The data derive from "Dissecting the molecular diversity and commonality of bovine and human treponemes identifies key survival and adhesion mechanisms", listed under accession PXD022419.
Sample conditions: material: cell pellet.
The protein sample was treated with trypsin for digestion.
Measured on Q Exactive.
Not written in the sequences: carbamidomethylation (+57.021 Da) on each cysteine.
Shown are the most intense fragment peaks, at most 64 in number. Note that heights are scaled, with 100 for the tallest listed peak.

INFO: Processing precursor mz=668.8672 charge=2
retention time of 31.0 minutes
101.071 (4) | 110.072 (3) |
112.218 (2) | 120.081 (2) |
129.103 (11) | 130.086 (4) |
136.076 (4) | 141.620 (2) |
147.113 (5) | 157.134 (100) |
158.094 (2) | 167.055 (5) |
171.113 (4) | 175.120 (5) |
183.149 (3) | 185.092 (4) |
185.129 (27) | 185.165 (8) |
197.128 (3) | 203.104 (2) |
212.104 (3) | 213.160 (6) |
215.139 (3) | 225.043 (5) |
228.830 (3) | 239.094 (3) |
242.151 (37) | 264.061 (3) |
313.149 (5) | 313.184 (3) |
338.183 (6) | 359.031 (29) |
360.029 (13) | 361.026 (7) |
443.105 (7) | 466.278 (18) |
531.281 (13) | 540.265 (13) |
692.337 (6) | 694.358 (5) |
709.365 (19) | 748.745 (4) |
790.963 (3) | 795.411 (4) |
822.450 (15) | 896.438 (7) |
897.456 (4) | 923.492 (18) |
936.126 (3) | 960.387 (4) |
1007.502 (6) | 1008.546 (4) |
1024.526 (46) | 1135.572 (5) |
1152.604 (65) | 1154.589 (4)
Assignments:
- y1-H2O, 129.103
- y1-NH3, 130.086
- Imm-Y, 136.076
- y1, 147.113
- a2, 157.134
- int. IG, 171.113
- int. TT-H2O, 185.092
- b2, 185.129
- int. TL-H2O, 197.128
- int. TT, 203.104
- int. TL, 215.139
- b3, 242.151
- b4, 313.184
- y3, 466.278
- y5-NH3, 692.337
- y5, 709.365
- y6, 822.450
- y7, 923.492
- y10-NH3, 1135.572
- y10, 1152.604
Peptide call: AIGATTLNEYRK (confidence 0.99)
Molecular formula: C58H97N17O19; Neutral mass: 1335.720 Da; Stretches of unproven order: A1-I2, N8-E9, Y10-R11